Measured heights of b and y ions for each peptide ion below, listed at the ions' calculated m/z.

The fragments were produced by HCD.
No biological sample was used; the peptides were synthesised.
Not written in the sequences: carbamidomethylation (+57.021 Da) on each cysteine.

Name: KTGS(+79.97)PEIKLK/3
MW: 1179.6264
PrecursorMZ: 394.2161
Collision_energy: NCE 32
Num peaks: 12
147.113 91 y1
230.150 6 b2
251.192 28 y4++
260.197 100 y2
364.239 56 y6++
388.292 84 y3
501.376 94 y4
526.773 6 y9++
630.419 47 y5
680.265 6 b6
727.471 37 y6
793.349 3 b7

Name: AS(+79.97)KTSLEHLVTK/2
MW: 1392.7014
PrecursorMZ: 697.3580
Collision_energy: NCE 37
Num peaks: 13
147.113 39 y1
248.160 100 y2
347.229 36 y3
420.253 1 y7++
460.313 26 y4
463.769 2 y8++
514.293 4 y9++
578.340 2 y10++
597.372 35 y5
726.414 26 y6
839.499 17 y7
926.531 49 y8
1027.578 53 y9

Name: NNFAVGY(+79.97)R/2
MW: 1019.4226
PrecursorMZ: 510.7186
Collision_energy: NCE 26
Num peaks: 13
175.119 6 y1
229.093 61 b2
376.162 39 b3
396.676 3 y6++
418.149 3 y2
447.199 13 b4
453.697 8 y7++
475.170 76 y3
546.267 3 b5
574.238 79 y4
645.276 100 y5
792.344 65 y6
906.387 10 y7

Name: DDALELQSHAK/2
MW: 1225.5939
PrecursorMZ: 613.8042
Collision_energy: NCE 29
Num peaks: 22
147.113 5 y1
218.150 8 y2
231.061 48 b2
302.098 99 b3
342.195 1 y6++
355.209 11 y3
406.717 4 y7++
415.182 16 b4
442.241 23 y4
463.259 13 y8++
498.777 18 y9++
544.225 13 b5
556.291 5 y10++
570.299 27 y5
657.309 3 b6
683.383 63 y6
812.426 100 y7
872.400 1 b8
925.510 37 y8
996.547 11 y9
1009.458 1 b9
1080.496 2 b10

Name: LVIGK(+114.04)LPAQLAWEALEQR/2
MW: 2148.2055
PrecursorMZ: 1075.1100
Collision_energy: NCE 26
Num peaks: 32
175.119 2 y1
213.160 4 b2
303.178 4 y2
326.244 2 b3
383.265 1 b4
432.220 5 y3
545.304 4 y4
616.341 6 y5
625.403 18 b5
738.487 59 b6
745.384 8 y6
762.912 3 y13++
883.981 4 y14++
906.577 3 b8
912.492 22 y15++
931.463 10 y7
969.034 28 y16++
1002.500 13 y8
1018.568 5 y17++
1034.636 4 b9
1115.584 8 y9
1147.720 6 b10
1218.757 4 b11
1243.643 5 y10
1314.680 4 y11
1404.836 3 b12
1411.733 100 y12
1524.817 18 y13
1533.879 3 b13
1718.000 2 b15
1766.955 1 y14
1823.976 2 y15